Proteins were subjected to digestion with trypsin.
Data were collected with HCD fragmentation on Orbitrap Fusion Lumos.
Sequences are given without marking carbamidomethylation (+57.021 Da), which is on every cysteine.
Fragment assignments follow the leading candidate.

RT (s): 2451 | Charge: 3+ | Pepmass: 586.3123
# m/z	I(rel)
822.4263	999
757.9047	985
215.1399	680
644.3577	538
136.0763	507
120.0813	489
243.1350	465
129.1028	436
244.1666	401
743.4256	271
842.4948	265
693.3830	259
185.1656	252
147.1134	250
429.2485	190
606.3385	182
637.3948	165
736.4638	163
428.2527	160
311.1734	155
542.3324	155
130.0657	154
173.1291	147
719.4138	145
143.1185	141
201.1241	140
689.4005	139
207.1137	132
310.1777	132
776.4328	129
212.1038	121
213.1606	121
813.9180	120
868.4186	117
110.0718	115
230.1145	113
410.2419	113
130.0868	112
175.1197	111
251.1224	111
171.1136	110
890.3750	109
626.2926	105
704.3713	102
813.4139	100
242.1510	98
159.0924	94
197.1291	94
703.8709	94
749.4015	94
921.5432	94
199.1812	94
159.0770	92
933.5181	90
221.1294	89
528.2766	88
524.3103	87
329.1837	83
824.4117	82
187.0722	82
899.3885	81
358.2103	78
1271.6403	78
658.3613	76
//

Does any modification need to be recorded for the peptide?
Nope.

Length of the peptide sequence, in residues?
Length: 16 residues.

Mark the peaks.
y1 = 147.11; y2 = 244.17; y3 = 358.21; y4 = 429.25; y5 = 542.33; y6 = 689.40; y7 = 776.43; y13^2 = 693.38; y14^2 = 757.90; y15^2 = 822.43; b2 = 243.14; b8 = 868.42; y1-H2O = 129.10; y1-NH3 = 130.09; y15-H2O^2 = 813.41; y15-NH3^2 = 813.92; a2 = 215.14; int(LS-CO) = 173.13; int(LS) = 201.12; int(NP) = 212.10; immonium F = 120.08

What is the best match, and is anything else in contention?
IEEARPGDLSFIANPK
Assignment confidence: 99%

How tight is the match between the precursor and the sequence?
The expected m/z is 586.3125, making the error -0.3 ppm.

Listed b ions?
b2 and b8.

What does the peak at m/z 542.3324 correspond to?
The ion y5 accounts for m/z 542.3324: the last 5 residues (IANPK), charge 1+.